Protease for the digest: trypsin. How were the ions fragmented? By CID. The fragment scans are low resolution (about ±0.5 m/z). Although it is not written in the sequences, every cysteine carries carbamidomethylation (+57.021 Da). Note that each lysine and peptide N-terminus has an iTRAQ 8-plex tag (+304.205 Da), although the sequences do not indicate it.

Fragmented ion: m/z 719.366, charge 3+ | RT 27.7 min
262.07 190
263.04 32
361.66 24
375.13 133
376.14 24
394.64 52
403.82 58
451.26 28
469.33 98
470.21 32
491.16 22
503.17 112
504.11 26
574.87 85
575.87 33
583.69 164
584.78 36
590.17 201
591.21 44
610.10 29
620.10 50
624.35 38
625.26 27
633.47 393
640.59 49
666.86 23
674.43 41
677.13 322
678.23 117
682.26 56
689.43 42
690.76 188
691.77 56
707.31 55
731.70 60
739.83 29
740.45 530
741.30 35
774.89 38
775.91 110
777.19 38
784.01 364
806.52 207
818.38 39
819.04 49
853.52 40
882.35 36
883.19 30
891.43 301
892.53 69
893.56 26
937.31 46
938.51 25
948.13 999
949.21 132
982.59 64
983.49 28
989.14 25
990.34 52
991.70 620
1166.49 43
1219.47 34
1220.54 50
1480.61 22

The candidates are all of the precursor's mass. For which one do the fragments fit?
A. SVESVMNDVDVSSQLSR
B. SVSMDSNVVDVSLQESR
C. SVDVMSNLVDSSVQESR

The answer is A, SVESVMNDVDVSSQLSR.

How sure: secure, 99%
Peak assignments: 262.07: y2, 375.13: y3, 376.14: y3 iso1, 469.33: b6 2+, 491.16: b2, 503.17: y4, 504.11: y4 iso1, 574.87: b8-H2O 2+, 583.69: b8 2+, 590.17: y5, 591.21: y5 iso1, 620.10: b3, 624.35: b9-H2O 2+, 633.47: b9 2+, 677.13: y6, 678.23: y6 iso1, 690.76: b10 2+, 707.31: b4, 740.45: b11 2+, 774.89: b12-H2O 2+, 784.01: b12 2+, 806.52: b5, 818.38: b13-H2O 2+, 891.43: y8 or b14 2+, 937.31: b6, 948.13: b15 2+, 990.34: y9, 991.70: b16 2+, 1166.49: b8, 1219.47: y11